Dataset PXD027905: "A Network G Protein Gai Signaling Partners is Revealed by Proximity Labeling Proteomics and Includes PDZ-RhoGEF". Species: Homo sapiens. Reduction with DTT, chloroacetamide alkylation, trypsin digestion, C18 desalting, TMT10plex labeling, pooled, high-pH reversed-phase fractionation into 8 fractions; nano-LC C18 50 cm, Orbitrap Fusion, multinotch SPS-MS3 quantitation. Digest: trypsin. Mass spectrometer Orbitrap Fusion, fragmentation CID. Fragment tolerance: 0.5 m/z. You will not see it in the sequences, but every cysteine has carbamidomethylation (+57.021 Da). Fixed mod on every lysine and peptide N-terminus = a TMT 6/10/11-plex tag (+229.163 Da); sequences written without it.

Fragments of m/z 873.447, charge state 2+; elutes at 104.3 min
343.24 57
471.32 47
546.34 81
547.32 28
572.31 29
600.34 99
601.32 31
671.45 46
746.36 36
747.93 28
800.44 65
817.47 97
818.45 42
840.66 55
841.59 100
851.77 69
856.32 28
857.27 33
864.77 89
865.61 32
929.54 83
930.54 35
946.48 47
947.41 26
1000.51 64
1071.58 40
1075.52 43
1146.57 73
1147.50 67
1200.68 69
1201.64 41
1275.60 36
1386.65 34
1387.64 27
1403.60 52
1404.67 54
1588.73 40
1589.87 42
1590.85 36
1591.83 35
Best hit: LQEAEEAAETAQAR 99%
Formula: C69[13C]4H121N20[15N]O28 | Monoisotopic mass: 1744.8794 Da | Explained intensity: 72% | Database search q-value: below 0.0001 | Organism: Homo sapiens | Observed mass: 1744.879 Da | Order taken from the database: T10-R14
Annotation:
343.24	b1
471.32	b2
546.34	y5
547.32	y5 13C
572.31	a3
600.34	b3
601.32	b3 13C
671.45	b4
746.36	y7
800.44	b5
817.47	y8
818.45	y8 13C
864.77	prec-H2O^2
929.54	b6
930.54	b6 13C
946.48	y9
947.41	y9 13C
1000.51	b7
1071.58	b8
1075.52	y10
1146.57	y11
1147.50	y11 13C
1200.68	b9
1201.64	b9 13C
1275.60	y12
1403.60	y13
1404.67	y13 13C